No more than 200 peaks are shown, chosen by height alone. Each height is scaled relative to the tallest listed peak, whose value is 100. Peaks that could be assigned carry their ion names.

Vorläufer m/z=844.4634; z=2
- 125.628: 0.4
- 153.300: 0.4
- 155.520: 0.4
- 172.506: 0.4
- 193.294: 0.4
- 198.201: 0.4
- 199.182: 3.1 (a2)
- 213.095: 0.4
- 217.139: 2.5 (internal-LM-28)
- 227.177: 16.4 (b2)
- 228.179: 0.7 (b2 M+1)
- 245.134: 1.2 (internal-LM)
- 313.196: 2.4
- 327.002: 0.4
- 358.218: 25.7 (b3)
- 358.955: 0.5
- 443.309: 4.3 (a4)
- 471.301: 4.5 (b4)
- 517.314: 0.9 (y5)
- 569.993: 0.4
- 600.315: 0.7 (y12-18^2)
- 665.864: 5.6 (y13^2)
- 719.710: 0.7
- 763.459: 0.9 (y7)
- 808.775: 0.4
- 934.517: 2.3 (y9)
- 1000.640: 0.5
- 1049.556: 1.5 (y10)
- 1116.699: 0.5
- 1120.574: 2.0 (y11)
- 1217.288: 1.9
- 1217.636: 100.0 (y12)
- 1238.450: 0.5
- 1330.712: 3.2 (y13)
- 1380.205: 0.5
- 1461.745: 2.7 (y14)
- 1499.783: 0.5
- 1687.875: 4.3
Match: LLMIPADGNFVSAIAR (prob. 90%)
Intensity explained: 92% | Source protein: Elongation factor 1 alpha-like protein (C1K9U9) | Protein positions: 104-119 | Order not fixed by the main ion series: G8-N9, F10-V11, S12-R16

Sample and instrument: Organism(s): Diplonema papillatum. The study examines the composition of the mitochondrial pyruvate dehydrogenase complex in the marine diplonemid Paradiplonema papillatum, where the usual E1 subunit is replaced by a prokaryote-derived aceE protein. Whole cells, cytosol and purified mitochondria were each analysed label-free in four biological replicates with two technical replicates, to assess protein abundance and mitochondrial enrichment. The sample: strain: ATCC 50162; material: cells; medium: ocean salt medium with 1% horse serum and 0.04% yeast extract; time: late exponential phase. enzyme=trypsin. Measurements were performed with LTQ Orbitrap Elite as the instrument. These are deconvoluted peaks, so an ion of higher charge, the precursor included, can appear at its 1+ m/z.